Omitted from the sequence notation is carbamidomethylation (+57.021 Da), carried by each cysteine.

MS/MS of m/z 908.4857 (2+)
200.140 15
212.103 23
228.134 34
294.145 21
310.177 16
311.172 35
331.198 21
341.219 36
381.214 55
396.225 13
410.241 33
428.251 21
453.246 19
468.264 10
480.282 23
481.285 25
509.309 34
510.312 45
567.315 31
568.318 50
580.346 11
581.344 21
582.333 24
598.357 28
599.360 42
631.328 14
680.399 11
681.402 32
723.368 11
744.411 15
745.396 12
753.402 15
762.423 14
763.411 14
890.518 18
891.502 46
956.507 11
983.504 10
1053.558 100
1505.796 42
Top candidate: NPVPNLQPPPSGTSVPSK (prob. 90%)
Modified residues: none
Formula: C80H130N22O26
Error: +2.3 ppm
Matched intensity: 30%
Bonds covered: 5 of 17
Organism: Cricetulus griseus
Identified fragments: 331.198 is y3; 956.507 is y10; 1053.558 is y11; 1505.796 is y15; 753.402 is y15 2+; 212.103 is b2; 311.172 is b3; 763.411 is b7; 294.145 is b3-NH3; 745.396 is b7-H2O; 453.246 is PNLQ internal

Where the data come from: The sample analysed here came from Cricetulus griseus. Conditions of this sample: strain: CHO-K1GS (non-antibody producing); material: cell pellet; medium: CD FortiCHO with 4 mM L-glutamine; treatment: cycloheximide before harvest; dose: 100 µg/ml for 5 min; time: 96 h (exponential phase). Enzyme used for proteolysis: trypsin. Which instrument and fragmentation? Orbitrap Eclipse and HCD.